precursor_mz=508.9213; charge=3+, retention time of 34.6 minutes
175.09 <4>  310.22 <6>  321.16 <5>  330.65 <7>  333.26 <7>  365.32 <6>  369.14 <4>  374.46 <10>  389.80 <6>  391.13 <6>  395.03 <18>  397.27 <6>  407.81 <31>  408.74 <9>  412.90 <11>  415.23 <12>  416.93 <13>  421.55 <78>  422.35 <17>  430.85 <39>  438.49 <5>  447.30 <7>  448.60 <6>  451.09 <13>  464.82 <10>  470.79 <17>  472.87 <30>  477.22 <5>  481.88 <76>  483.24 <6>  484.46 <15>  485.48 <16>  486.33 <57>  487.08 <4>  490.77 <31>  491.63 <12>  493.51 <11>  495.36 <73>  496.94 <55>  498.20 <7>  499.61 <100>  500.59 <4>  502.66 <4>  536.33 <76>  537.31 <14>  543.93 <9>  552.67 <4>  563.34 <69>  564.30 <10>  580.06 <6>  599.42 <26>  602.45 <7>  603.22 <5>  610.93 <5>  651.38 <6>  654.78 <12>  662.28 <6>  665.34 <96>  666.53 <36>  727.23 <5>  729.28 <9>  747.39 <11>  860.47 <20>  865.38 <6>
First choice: DGHPGVPSLEDFVR [0.99]
Chemical formula: C67H101N19O22
Monoisotopic mass: 1523.7369 Da
Bonds covered: 8 of 13
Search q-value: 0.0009
Protein match: Aminopeptidase P1, putative (Tb03.30P12.1110, Q57ZA2)
Residues: 89-102
Precursor neutral mass: 1523.742 Da
Matched peaks:
665.34	y_5
536.33	y_4
481.88	y_8^2
495.36	b_10^2
563.34	b_6
486.33	b_10-H2O^2
430.85	b_9^2
666.53	y_5+i
472.87	y_8-H2O^2
599.42	y_11-H2O^2
860.47	b_9
470.79	y_13^3
537.31	y_4+i
747.39	b_8
374.46	b_8^2
564.30	b_6+i
543.93	b_11-H2O^2
333.26	y_5^2
330.65	b_7^2
865.38	y_7
389.80	y_6^2
310.22	b_3
175.09	y_1

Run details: Biological source: Trypanosoma brucei. Sample conditions: material: cell lysate; treatment: affinity pull-down with TbUMSBP2 bait; extract: high-salt eluate, SDS-PAGE gel band, tryptic digest. Protease for the digest: trypsin. MS2 spectra: CID, acquired on LTQ Orbitrap. MS2 resolution: low (0.5 m/z tolerance).